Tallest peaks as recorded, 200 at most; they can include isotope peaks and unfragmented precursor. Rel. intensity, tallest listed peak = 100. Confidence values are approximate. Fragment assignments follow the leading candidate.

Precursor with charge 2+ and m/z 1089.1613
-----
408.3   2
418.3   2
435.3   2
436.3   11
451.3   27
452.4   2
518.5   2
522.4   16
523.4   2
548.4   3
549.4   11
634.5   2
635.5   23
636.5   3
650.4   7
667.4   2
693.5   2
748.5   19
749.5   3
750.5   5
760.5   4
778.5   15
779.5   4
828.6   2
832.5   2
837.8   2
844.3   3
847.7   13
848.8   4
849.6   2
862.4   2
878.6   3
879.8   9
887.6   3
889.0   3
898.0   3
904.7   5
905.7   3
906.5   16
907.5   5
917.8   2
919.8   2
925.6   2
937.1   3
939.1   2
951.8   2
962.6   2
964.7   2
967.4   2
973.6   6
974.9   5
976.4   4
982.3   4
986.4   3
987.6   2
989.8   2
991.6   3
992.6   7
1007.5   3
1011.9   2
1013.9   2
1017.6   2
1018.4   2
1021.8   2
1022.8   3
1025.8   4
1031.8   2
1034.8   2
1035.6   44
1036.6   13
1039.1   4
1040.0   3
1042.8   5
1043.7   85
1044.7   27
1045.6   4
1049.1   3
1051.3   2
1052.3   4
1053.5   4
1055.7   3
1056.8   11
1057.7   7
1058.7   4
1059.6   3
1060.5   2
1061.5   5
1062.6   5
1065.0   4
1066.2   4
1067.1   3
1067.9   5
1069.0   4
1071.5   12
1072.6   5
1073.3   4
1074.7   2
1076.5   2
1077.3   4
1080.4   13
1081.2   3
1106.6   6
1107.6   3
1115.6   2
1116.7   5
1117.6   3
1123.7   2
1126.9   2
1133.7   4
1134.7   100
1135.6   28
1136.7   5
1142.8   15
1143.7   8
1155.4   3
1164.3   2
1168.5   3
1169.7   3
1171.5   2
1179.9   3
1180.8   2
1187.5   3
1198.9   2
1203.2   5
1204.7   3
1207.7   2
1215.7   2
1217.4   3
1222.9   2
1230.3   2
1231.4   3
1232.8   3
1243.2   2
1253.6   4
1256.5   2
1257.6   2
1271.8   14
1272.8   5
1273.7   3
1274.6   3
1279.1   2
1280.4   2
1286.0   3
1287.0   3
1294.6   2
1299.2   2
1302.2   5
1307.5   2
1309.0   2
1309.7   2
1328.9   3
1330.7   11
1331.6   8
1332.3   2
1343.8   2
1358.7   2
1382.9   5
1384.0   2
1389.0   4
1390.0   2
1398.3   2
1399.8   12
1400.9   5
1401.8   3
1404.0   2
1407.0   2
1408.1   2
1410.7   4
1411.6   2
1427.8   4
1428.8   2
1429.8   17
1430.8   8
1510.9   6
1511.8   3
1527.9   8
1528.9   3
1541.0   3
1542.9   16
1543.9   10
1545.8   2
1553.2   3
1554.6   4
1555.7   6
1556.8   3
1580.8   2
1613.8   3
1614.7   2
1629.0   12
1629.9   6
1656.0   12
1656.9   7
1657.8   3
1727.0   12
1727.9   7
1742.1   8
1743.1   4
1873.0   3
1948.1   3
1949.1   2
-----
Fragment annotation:
436.3: b1+
451.3: y1+
452.4: y1+ 13C
522.4: y2+
523.4: y2+ 13C
549.4: b2+
635.5: y3+
650.4: b3+
748.5: y4+
749.5: y4+ 13C
750.5: a4+
760.5: b4-H2O+
778.5: b4+
779.5: b4+ 13C
847.7: y5+
848.8: y5+ 13C
878.6: a5+
906.5: b5+
907.5: b5+ 13C
1007.5: a6+
1017.6: b6-H2O+
1035.6: b6+
1036.6: b6+ 13C
1043.7: y7+
1044.7: y7+ 13C
1080.4: prec-H2O++
1116.7: b7-H2O+
1134.7: b7+
1135.6: b7+ 13C
1142.8: y8+
1143.7: y8+ 13C
1271.8: y9+
1272.8: y9+ 13C
1330.7: b9+
1331.6: b9+ 13C
1382.9: y10-NH3+
1384.0: y10-NH3+ 13C
1399.8: y10+
1400.9: y10+ 13C
1429.8: b10+
1430.8: b10+ 13C
1510.9: y11-NH3+
1511.8: y11-NH3+ 13C
1527.9: y11+
1528.9: y11+ 13C
1542.9: b11+
1543.9: b11+ 13C
1629.0: y12+
1629.9: y12+ 13C
1656.0: b12+
1656.9: b12+ 13C
1727.0: b13+
1727.9: b13+ 13C
1742.1: y13+
1743.1: y13+ 13C
Proposed peptides: {"[TMTpro]-MLTQQEVPVVILAK[TMTpro]": "firm"}
Mods: a TMTpro tag on the N-terminus and a TMTpro tag on K14
Calculated monoisotopic mass: 2176.3150 Da
Precursor error: -3.2 ppm
Intensity explained: 62%
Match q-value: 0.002
From protein: Leucine--tRNA ligase, mitochondrial (LARS2, Q15031)
Location: 350-363
Taxon: Homo sapiens
Observed mass: 2176.308 Da
Order not shown by the fragments: P8-V9

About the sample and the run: This one is from Homo sapiens. Conditions of this sample: strain: HEK293T; material: cultured cells; extract: AHA-labelled newly synthesized proteins, streptavidin enrichment. Protein cleavage by trypsin. These are CID spectra acquired on Orbitrap Fusion Lumos. The fragment scans are low resolution (about ±0.5 m/z).